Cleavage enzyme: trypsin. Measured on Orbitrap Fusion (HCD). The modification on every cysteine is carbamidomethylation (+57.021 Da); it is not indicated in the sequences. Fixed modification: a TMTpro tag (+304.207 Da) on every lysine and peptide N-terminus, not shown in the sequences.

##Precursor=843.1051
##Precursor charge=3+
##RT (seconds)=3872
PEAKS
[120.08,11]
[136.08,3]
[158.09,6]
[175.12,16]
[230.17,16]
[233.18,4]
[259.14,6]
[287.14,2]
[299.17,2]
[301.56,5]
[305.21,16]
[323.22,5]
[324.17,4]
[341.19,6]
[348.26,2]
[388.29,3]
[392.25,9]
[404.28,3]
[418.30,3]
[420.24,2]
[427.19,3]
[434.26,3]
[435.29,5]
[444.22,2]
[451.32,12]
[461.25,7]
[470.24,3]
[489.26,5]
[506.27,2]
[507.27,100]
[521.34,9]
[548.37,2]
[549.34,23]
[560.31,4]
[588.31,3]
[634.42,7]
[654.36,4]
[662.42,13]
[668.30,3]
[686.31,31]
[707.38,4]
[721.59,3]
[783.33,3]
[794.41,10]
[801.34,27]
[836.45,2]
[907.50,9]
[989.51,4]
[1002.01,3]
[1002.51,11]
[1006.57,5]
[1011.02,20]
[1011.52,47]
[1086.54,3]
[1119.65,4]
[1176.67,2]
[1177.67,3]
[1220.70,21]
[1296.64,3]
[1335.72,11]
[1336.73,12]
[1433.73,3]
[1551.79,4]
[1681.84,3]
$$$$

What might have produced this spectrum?
SDPSRETDDTLVLSFVGQTR, very high, 99%

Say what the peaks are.
507.27 (b2) | 1011.52 (y18++ 13C) | 686.31 (internal PSRETD) | 1220.70 (y11) | 1011.02 (y18++) | 305.21 (whole tag) | 175.12 (y1) | 1336.73 (y12 13C) | 1335.72 (y12) | 120.08 (immonium F) | 794.41 (y7) | 392.25 (b1) | 907.50 (y8) | 461.25 (y4) | 158.09 (y1-NH3) | 341.19 (internal PSR) | 259.14 (y2-NH3) | 1006.57 (y9) | 489.26 (b2-H2O) | 707.38 (y6) | 560.31 (y5) | 1119.65 (y10) | 1551.79 (y14) | 470.24 (internal PSRE) | 1002.01 (y18-H2O++) | 1433.73 (y13-NH3) | 444.22 (y4-NH3) | 287.14 (internal GQT)

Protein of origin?
Damage-specific DNA binding protein 1 (Ddb1, A0ABK0LHY0), residues 427 to 446.

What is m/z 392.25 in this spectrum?
m/z 392.25 is due to b1, that is, the first residue (S), charge 1+.

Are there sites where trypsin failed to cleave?
n = 1; after R5.

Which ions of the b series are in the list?
b1 and b2.